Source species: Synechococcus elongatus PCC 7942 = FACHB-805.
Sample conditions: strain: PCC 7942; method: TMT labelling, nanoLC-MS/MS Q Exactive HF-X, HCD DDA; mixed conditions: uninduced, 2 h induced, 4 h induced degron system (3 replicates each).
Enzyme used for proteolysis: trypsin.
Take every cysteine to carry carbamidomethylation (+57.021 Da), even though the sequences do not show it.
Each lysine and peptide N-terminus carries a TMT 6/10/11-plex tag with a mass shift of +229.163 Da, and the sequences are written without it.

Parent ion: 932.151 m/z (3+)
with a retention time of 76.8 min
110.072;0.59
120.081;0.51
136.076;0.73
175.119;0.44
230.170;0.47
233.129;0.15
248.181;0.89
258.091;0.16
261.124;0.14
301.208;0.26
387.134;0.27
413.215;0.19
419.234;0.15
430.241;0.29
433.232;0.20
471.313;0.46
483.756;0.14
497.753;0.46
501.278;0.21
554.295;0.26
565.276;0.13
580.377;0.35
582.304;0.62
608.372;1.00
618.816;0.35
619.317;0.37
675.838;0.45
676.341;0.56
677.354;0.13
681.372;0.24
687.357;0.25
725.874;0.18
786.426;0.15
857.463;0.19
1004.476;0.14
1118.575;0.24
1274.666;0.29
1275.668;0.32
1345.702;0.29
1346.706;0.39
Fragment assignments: 175.119 y1; 430.241 y4; 501.278 y5; 687.357 y6; 786.426 y7; 857.463 y8; 1118.575 y10; 1274.666 y12; 1345.702 y13; 471.313 b3; 608.372 b4; 433.232 b6++; 497.753 b7++; 554.295 b8++; 618.816 b9++; 675.838 b10++; 413.215 y4-NH3; 580.377 a4; 258.091 int(PC); 387.134 int(PCE); 110.072 Imm-H; 120.081 Imm-F; 230.170 cleaved tag; 619.317 b9++ iso1; 676.341 b10++ iso1; 1275.668 y12 iso1; 1346.706 y13 iso1
Putative peptide: LGAHPCELENVAGVNFAVWAPSAR, 99%
Chemical formula: C122[13C]4H193N34[15N]O35S
Order not fixed by the main ion series: L1-A3, P5-C6, G13-V14, N15-F16, P21-A23